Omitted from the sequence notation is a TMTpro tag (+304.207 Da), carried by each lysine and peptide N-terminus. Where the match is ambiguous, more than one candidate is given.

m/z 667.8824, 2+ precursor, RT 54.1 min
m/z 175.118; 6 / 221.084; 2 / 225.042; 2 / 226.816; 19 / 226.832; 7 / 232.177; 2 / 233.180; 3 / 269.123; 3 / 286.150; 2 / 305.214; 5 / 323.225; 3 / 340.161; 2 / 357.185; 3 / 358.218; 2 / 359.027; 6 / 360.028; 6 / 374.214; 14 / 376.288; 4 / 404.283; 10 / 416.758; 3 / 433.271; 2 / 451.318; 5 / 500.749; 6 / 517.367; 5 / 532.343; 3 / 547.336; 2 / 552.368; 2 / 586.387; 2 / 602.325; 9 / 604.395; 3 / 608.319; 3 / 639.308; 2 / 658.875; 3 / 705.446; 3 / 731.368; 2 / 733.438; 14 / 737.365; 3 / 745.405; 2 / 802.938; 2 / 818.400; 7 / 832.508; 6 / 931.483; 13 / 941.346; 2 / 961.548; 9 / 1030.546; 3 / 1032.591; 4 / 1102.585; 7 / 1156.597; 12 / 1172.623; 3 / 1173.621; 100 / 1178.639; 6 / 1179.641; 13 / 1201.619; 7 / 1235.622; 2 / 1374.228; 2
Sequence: VISQ[Deamidated]VEAQR [99%]
Mods: deamidation on Q4
Precursor error: -1.8 ppm
Matched intensity: 33%
Neutral mass: 1333.750 Da
Order taken from the database: none
Peak labels:
733.438: b4
374.214: y3
931.483: y8
404.283: b1
961.548: b6
602.325: y5
818.400: y7
175.118: y1
832.508: b5
305.214: whole tag
517.367: b2
376.288: a1
1032.591: b7
604.395: b3
658.875: parent-H2O++
705.446: a4
357.185: y3-NH3
731.368: y6
586.387: b3-H2O
286.150: y2-NH3

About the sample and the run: Enzyme used for proteolysis: trypsin. Note that the instrument was Orbitrap Fusion Lumos.